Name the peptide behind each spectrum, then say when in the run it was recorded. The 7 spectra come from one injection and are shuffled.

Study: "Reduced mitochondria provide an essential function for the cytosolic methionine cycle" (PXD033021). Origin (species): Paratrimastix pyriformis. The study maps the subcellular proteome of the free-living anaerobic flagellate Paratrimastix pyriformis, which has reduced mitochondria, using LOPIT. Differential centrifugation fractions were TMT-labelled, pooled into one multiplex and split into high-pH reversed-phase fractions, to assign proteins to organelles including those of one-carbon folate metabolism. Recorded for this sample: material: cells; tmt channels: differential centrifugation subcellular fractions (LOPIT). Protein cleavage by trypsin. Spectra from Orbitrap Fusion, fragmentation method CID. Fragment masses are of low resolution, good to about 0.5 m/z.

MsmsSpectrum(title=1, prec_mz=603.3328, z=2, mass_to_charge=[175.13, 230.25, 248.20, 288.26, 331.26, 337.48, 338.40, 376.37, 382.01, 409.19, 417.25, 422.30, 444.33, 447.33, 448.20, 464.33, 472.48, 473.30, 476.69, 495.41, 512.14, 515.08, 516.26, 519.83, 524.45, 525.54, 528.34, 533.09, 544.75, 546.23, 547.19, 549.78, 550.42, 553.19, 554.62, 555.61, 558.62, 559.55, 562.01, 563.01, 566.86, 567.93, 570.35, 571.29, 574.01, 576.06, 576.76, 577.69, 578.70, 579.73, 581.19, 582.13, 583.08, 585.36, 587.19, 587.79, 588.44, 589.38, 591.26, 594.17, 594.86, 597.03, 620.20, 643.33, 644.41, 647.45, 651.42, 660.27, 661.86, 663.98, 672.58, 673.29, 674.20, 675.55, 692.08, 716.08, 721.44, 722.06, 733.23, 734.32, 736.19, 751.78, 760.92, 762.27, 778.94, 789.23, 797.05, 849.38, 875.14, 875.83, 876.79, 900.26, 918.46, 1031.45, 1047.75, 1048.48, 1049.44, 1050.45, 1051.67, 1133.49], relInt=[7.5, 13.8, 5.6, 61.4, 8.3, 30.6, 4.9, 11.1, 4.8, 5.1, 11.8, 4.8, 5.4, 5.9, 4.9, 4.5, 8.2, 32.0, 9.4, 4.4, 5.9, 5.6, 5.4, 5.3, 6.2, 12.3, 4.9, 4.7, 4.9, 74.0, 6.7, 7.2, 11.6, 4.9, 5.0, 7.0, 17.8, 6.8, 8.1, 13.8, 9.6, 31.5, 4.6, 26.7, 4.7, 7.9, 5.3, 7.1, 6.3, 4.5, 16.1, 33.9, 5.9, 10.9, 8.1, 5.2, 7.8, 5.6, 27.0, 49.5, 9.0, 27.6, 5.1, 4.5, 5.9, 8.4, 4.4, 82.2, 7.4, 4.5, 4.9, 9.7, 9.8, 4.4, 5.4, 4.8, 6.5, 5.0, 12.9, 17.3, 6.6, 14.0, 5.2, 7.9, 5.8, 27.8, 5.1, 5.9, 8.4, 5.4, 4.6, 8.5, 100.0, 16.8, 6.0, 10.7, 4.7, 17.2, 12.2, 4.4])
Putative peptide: [TMT6plex]-TLTDEEIR
Match confidence: confident, 98%
Fragment ions: y_1+ = 175.13, y_2+ = 288.26, y_3+ = 417.25, y_4+ = 546.23, y_6+ = 762.27, b_1+ = 331.26, b_2+ = 444.33, b_4+ = 660.27, b_5+ = 789.23, b_6+ = 918.46, b_7+ = 1031.45, b_6-H2O+ = 900.26, p-H2O++ = 594.17, y_4+ iso1 = 547.19
tR = 63.3 min

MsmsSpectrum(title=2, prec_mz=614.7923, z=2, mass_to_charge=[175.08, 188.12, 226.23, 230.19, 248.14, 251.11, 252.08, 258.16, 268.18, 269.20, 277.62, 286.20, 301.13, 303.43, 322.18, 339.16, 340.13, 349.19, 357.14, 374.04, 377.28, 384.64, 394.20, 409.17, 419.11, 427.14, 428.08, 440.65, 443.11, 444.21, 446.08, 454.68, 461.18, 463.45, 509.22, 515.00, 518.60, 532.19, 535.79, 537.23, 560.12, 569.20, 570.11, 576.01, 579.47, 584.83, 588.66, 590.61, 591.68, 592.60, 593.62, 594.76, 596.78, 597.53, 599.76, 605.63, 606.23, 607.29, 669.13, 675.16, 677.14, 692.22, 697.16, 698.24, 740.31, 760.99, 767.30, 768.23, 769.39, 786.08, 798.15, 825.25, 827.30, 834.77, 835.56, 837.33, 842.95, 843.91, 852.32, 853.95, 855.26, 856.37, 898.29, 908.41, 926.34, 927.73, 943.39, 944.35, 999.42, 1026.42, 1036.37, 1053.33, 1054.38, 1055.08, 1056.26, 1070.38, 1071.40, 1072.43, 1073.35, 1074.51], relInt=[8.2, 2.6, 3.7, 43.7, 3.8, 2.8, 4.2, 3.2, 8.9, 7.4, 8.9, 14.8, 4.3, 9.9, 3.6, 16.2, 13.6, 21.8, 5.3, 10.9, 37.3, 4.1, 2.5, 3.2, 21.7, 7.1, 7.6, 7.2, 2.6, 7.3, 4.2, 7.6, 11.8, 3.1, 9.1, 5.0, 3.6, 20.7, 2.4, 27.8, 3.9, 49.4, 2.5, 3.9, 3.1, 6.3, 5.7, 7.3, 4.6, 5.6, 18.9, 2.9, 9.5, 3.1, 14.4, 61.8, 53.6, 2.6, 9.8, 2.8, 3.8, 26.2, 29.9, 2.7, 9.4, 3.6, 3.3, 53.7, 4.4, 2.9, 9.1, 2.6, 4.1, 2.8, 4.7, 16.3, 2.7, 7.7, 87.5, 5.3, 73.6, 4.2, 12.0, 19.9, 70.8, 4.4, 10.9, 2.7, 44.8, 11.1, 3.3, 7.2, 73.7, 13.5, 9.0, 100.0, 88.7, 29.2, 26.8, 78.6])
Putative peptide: [TMT6plex]-FC[Carbamidomethyl]C[Carbamidomethyl]ASAQR
Match confidence: confident, 99%
Fragment ions: y_1+ = 175.08, y_3+ = 374.04, y_4+ = 461.18, y_5+ = 532.19, y_6+ = 692.22, y_7+ = 852.32, b_1+ = 377.28, b_2+ = 537.23, b_3+ = 697.16, b_4+ = 768.23, b_5+ = 855.26, b_6+ = 926.34, b_7+ = 1054.38, y_3-NH3+ = 357.14, y_4-H2O+ = 443.11, y_4-NH3+ = 444.21, y_6-NH3+ = 675.16, b_5-H2O+ = 837.33, b_6-H2O+ = 908.41, b_7-H2O+ = 1036.37, a_1+ = 349.19, a_2+ = 509.22, a_3+ = 669.13, a_4+ = 740.31, a_5+ = 827.30, a_6+ = 898.29, a_7+ = 1026.42, p-H2O++ = 605.63, b_3+ iso1 = 698.24, b_4+ iso1 = 769.39, b_5+ iso1 = 856.37
tR = 45.5 min

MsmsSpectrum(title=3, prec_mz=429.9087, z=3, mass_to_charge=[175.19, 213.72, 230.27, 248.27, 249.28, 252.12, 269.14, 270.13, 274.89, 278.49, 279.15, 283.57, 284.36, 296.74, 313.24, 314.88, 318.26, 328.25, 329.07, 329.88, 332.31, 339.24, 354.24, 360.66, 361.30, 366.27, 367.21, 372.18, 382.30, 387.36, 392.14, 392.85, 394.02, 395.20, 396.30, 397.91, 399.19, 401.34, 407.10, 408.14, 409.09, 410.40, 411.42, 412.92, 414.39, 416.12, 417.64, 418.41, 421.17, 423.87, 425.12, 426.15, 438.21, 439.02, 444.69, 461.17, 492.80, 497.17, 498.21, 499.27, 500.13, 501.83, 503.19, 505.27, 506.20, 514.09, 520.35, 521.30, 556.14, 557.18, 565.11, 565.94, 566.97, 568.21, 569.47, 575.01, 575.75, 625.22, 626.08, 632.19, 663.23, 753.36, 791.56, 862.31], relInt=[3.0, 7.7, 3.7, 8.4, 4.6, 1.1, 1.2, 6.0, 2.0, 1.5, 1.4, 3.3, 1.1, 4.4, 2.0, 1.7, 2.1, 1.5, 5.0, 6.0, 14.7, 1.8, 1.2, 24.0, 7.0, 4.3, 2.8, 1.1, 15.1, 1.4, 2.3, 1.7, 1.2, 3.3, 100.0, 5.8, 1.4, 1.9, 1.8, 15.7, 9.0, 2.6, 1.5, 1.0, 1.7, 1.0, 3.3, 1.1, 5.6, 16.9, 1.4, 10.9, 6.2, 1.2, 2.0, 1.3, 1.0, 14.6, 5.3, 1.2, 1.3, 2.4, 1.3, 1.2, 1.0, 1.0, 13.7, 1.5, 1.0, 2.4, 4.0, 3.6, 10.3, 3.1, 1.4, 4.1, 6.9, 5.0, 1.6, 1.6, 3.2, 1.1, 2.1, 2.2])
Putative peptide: [TMT6plex]-HAPGAGAAPPGR
Match confidence: confident, 99%
Fragment ions: y_3+ = 329.07, y_4+ = 426.15, y_5+ = 497.17, y_7+ = 625.22, y_7++ = 313.24, b_2+ = 438.21, b_5+ = 663.23, b_5++ = 332.31, b_6++ = 360.66, b_7++ = 396.30, b_8+ = 862.31, b_11++ = 557.18, y_4-H2O+ = 408.14, p-H2O+++ = 423.87, b_2+ iso1 = 439.02, y_5+ iso1 = 498.21, y_7+ iso1 = 626.08
tR = 30.9 min

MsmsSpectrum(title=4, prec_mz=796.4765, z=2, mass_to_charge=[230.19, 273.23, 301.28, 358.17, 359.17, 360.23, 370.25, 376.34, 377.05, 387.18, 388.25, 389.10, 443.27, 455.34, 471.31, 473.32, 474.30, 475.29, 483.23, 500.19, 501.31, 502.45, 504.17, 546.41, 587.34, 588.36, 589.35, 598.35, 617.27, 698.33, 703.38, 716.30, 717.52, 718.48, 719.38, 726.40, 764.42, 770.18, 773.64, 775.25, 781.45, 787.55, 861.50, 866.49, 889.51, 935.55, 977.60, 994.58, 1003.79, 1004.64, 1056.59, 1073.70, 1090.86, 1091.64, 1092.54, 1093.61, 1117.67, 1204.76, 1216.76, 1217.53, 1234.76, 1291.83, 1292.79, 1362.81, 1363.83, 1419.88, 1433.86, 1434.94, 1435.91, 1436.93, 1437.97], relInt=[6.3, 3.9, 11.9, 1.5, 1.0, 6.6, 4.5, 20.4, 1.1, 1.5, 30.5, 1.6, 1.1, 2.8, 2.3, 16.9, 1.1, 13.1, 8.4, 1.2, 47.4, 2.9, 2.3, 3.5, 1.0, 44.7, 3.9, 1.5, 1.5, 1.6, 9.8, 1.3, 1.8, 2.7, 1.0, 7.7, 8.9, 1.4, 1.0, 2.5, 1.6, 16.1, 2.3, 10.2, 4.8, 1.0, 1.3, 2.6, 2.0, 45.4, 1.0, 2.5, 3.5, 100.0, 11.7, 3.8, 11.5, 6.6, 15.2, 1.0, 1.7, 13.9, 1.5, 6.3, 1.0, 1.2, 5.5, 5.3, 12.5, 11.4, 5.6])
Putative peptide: [TMT6plex]-ASLPQYDIVK[TMT6plex]
Match confidence: confident, 99%
Fragment ions: y_1+ = 376.34, y_2+ = 475.29, y_3+ = 588.36, y_4+ = 703.38, y_5+ = 866.49, y_6+ = 994.58, y_7+ = 1091.64, y_7++ = 546.41, y_8+ = 1204.76, y_9+ = 1291.83, b_1+ = 301.28, b_2+ = 388.25, b_3+ = 501.31, b_5+ = 726.40, b_6+ = 889.51, b_7+ = 1004.64, b_8+ = 1117.67, b_9+ = 1216.76, y_7-H2O+ = 1073.70, b_2-H2O+ = 370.25, b_3-H2O+ = 483.23, a_1+ = 273.23, a_2+ = 360.23, a_3+ = 473.32, a_6+ = 861.50, p-H2O++ = 787.55, b_2+ iso1 = 389.10, b_3+ iso1 = 502.45, y_3+ iso1 = 589.35, y_7+ iso1 = 1092.54, y_9+ iso1 = 1292.79
tR = 98.0 min

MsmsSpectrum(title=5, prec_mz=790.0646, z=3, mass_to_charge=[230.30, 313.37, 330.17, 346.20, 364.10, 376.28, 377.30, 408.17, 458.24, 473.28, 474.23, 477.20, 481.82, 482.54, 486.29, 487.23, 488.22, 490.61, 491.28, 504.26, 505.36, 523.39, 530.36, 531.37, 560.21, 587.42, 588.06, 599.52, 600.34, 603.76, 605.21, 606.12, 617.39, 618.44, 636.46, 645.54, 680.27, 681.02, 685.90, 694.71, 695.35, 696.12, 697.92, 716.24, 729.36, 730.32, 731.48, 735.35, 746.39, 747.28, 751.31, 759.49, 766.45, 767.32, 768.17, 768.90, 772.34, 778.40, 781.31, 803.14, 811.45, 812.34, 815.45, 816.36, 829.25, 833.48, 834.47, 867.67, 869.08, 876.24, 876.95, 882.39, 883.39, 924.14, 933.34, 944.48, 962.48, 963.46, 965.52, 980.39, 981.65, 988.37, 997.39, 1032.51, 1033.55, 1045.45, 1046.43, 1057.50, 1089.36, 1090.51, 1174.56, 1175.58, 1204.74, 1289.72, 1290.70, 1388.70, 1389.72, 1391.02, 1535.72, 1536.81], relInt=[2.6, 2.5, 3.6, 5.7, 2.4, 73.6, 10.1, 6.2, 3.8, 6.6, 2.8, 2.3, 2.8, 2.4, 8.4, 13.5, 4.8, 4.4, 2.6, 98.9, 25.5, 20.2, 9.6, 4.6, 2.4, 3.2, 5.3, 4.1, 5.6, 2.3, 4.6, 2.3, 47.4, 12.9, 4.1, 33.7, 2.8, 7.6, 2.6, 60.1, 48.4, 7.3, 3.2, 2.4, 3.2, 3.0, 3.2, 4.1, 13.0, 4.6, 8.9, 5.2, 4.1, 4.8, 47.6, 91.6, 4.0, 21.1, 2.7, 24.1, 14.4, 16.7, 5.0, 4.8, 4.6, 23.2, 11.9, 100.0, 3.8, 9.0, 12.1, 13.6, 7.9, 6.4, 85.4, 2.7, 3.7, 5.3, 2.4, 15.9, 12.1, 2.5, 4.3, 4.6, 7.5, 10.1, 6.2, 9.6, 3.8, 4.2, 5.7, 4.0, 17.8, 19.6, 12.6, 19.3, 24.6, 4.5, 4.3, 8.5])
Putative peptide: [TMT6plex]-QFDDFYEDVFSELQK[TMT6plex]
Match confidence: confident, 99%
Fragment ions: y_1+ = 376.28, y_2+ = 504.26, y_3+ = 617.39, y_4+ = 746.39, y_5+ = 833.48, y_6+ = 980.39, b_4+ = 735.35, b_5+ = 882.39, b_6+ = 1045.45, b_6++ = 523.39, b_7+ = 1174.56, b_8+ = 1289.72, b_8++ = 645.54, b_9+ = 1388.70, b_9++ = 694.71, b_10+ = 1535.72, b_10++ = 768.17, b_11++ = 812.34, b_12++ = 876.24, b_13++ = 933.34, y_2-H2O+ = 486.29, y_3-NH3+ = 600.34, y_5-H2O+ = 815.45, b_11-H2O++ = 803.14, b_12-H2O++ = 867.67, a_1+ = 330.17, a_2+ = 477.20, b_2-H2O+ or y_2-NH3+ = 487.23, y_1+ iso1 = 377.30, y_3+ iso1 = 618.44, y_4+ iso1 = 747.28, y_5+ iso1 = 834.47, b_5+ iso1 = 883.39, b_6+ iso1 = 1046.43, b_7+ iso1 = 1175.58, b_8+ iso1 = 1290.70
tR = 159.7 min

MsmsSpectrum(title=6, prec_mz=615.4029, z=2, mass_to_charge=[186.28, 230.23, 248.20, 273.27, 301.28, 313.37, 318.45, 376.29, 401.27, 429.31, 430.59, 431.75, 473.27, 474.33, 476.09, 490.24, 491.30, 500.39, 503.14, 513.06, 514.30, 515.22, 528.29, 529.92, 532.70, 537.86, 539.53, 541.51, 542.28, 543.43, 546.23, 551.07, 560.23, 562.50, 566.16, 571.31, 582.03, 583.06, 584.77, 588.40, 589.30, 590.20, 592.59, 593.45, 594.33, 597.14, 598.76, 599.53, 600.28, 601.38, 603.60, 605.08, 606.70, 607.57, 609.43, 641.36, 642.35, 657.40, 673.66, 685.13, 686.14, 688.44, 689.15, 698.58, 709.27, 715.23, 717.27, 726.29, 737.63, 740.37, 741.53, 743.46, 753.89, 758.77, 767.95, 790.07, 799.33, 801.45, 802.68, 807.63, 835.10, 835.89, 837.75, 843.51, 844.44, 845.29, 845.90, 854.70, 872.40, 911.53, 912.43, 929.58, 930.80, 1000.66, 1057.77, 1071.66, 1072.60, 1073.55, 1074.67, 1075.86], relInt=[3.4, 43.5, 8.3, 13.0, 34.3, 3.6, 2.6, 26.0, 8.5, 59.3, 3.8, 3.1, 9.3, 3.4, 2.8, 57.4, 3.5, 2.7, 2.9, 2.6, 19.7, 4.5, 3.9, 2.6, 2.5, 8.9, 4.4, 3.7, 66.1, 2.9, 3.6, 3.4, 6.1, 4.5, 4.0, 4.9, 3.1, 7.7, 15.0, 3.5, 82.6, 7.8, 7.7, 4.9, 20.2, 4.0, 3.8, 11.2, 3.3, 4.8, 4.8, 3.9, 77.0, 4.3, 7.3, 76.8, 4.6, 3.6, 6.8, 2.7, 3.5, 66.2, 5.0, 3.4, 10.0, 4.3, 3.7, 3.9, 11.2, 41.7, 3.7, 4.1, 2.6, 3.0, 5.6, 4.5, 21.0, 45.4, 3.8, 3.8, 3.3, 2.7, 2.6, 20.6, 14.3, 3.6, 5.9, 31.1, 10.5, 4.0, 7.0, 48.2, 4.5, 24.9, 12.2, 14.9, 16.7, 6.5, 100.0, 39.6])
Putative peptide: [TMT6plex]-AQLVVNK[TMT6plex]
Match confidence: confident, 99%
Fragment ions: y_1+ = 376.29, y_2+ = 490.24, y_3+ = 589.30, y_4+ = 688.44, y_5+ = 801.45, y_6+ = 929.58, b_1+ = 301.28, b_2+ = 429.31, b_3+ = 542.28, b_4+ = 641.36, b_5+ = 740.37, y_2-NH3+ = 473.27, y_3-H2O+ = 571.31, a_1+ = 273.27, a_2+ = 401.27, a_3+ = 514.30, p-H2O++ = 606.70, y_2-NH3+ iso1 = 474.33, y_2+ iso1 = 491.30, b_3+ iso1 = 543.43, y_3+ iso1 = 590.20, b_4+ iso1 = 642.35, b_5+ iso1 = 741.53
tR = 72.4 min

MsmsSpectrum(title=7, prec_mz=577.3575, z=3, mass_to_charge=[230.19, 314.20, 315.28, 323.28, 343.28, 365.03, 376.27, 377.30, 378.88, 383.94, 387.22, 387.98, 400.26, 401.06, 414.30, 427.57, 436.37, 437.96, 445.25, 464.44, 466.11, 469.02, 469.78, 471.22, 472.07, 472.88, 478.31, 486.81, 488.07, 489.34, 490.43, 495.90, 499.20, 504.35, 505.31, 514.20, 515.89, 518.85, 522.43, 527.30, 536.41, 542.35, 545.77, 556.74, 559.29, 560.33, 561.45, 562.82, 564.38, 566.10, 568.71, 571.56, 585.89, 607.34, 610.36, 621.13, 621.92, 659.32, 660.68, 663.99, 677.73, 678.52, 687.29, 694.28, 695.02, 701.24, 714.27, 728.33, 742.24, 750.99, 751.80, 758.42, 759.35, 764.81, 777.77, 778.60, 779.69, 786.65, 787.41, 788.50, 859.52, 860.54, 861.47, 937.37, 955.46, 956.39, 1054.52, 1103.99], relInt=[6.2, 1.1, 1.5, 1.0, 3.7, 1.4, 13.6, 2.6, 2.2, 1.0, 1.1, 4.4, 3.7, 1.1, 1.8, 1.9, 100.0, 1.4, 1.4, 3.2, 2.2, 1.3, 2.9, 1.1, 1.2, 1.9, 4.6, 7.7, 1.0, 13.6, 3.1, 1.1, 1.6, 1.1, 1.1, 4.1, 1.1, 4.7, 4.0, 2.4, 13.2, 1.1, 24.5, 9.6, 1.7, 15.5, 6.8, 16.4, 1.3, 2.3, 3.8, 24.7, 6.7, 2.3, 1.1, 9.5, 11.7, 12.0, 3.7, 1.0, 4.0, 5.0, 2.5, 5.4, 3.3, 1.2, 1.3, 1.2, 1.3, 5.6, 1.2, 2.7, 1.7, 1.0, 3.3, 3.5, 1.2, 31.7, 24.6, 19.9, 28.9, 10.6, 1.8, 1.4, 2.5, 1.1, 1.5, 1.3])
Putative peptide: [TMT6plex]-IAGREDTVVALK[TMT6plex]
Match confidence: confident, 99%
Fragment ions: y_1+ = 376.27, y_2+ = 489.34, y_3+ = 560.33, y_5+ = 758.42, y_6+ = 859.52, y_11++ = 694.28, b_1+ = 343.28, b_6++ = 436.37, b_7++ = 486.81, b_8++ = 536.41, b_9++ = 585.89, b_7-NH3+ = 955.46, b_8-H2O++ = 527.30, b_10++ or y_9-H2O++ = 621.13, y_4+ or y_10++ = 659.32, p-H2O+++ = 571.56, y_1+ iso1 = 377.30, y_2+ iso1 = 490.43, y_3+ iso1 = 561.45, y_5+ iso1 = 759.35, y_6+ iso1 = 860.54, b_7-NH3+ iso1 = 956.39
tR = 79.6 min